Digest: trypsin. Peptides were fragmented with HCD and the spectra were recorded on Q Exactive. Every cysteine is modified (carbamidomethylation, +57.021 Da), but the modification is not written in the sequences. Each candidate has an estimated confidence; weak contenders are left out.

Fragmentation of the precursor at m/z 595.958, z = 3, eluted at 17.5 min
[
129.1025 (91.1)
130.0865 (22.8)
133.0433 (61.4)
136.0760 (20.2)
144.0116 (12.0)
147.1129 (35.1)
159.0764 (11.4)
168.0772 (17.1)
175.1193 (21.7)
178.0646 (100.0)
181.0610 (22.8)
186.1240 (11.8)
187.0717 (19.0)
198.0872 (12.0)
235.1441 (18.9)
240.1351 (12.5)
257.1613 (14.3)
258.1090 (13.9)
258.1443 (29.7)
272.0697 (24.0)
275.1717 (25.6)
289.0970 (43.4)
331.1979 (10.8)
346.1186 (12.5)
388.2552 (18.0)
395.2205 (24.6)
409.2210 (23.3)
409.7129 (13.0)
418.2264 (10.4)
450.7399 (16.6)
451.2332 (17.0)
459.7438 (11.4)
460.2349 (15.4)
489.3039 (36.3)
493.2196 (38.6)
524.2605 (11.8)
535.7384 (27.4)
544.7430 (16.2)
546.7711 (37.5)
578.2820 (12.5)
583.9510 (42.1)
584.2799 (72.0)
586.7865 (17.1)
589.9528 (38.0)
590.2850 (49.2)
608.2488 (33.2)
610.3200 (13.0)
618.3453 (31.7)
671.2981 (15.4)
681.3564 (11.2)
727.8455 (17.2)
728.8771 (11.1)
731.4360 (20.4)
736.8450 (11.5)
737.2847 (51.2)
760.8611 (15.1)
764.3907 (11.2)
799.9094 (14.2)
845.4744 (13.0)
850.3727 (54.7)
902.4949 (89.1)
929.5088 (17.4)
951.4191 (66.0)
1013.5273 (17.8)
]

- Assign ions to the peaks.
  175.1193 -> y1, 493.2196 -> y4, 608.2488 -> y5, 737.2847 -> y6, 850.3727 -> y7, 951.4191 -> y8, 544.7430 -> y9++, 736.8450 -> y13++, 418.2264 -> b8++, 535.7384 -> y9-H2O++, 671.2981 -> y12-H2O++, 727.8455 -> y13-H2O++, 168.0772 -> b2-H2O, 610.3200 -> b6-NH3, 681.3564 -> b7-NH3, 409.2210 -> b8-H2O++, 409.7129 -> b8-NH3++, 459.7438 -> b9-H2O++, 460.2349 -> b9-NH3++, 589.9528 -> p-H2O+++, 590.2850 -> p-NH3+++, 133.0433 -> C(cam) immonium

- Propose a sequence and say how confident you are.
  QGKLEAAHTLEDCASR - high
Probable second peptide in the scan: CQGNLETLQK, 2+, precursor 595.80. Ions: 147.1129 -> y1, 275.1717 -> y2, 289.0970 -> b2, 346.1186 -> b3, 388.2552 -> y3, 489.3039 -> y4, 618.3453 -> y5, 731.4360 -> y6, 845.4744 -> y7, 902.4949 -> y8